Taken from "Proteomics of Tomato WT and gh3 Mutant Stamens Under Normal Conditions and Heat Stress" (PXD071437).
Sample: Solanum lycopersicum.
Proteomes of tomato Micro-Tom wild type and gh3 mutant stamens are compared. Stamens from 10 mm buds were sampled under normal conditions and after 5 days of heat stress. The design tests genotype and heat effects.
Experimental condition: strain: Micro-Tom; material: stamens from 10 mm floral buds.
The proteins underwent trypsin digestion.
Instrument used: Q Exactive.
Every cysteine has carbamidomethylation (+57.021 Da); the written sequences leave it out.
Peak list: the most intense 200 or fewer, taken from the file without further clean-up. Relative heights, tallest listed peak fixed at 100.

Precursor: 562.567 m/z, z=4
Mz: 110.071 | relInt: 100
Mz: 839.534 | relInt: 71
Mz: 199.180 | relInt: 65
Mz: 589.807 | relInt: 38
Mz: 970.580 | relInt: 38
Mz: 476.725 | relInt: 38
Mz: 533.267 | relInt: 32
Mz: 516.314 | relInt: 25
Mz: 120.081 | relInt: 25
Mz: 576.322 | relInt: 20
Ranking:
1. IIGAHFFSPAHVMPLLEIVR (weak, 60%)
Precursor neutral mass: 2246.239 Da
Interpreted peaks:
110.071,imm(H)
120.081,imm(F)
199.180,a(2)
516.314,y(4)
589.807,b(11)(2+)
839.534,y(7)
970.580,y(8)